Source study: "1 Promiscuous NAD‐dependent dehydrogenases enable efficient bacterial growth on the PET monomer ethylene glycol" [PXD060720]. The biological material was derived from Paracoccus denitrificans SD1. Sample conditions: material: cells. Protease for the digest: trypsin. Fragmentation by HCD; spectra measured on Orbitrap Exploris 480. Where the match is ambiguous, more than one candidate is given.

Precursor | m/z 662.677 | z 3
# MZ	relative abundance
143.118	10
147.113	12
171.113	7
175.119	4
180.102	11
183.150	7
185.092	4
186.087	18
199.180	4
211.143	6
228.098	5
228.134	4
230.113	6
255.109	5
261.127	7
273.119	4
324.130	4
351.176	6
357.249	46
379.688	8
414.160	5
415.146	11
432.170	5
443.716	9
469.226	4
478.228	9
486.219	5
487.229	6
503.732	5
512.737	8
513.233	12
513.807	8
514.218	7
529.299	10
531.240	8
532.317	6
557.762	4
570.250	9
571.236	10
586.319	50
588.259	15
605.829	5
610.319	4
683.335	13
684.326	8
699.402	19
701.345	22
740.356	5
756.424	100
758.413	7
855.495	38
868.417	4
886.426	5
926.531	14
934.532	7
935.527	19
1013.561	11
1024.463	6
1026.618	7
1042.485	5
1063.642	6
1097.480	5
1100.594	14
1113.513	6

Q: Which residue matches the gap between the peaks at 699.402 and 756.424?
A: The distance between the peaks is 57.022, which fits the residue mass of glycine (G), 57.021.

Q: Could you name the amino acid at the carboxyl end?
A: Lysine (K).

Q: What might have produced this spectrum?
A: QTSDVGLGQSSAVGIGGDPIK [very high, 99%]

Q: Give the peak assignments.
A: 147.113 = y1; 357.249 = y3; 529.299 = y5; 586.319 = y6; 699.402 = y7; 756.424 = y8; 855.495 = y9; 926.531 = y10; 1013.561 = y11; 1100.594 = y12; 230.113 = b2; 432.170 = b4; 531.240 = b5; 588.259 = b6; 701.345 = b7; 886.426 = b9; 605.829 = y13-H2O 2+; 414.160 = b4-H2O; 415.146 = b4-NH3; 513.233 = b5-H2O; 514.218 = b5-NH3; 570.250 = b6-H2O; 571.236 = b6-NH3; 683.335 = b7-H2O; 684.326 = b7-NH3; 740.356 = b8-H2O; 868.417 = b9-H2O; 1042.485 = b11-H2O; 1113.513 = b12-H2O; 143.118 = internal GL-CO; 171.113 = internal GL; 183.150 = internal PI-CO; 186.087 = internal GQ; 211.143 = internal PI; 228.134 = internal GLG; 255.109 = internal GQS-H2O; 273.119 = internal GQS

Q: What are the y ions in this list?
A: y1, y3, y5, y6, y7, y8, y9, y10, y11 and y12.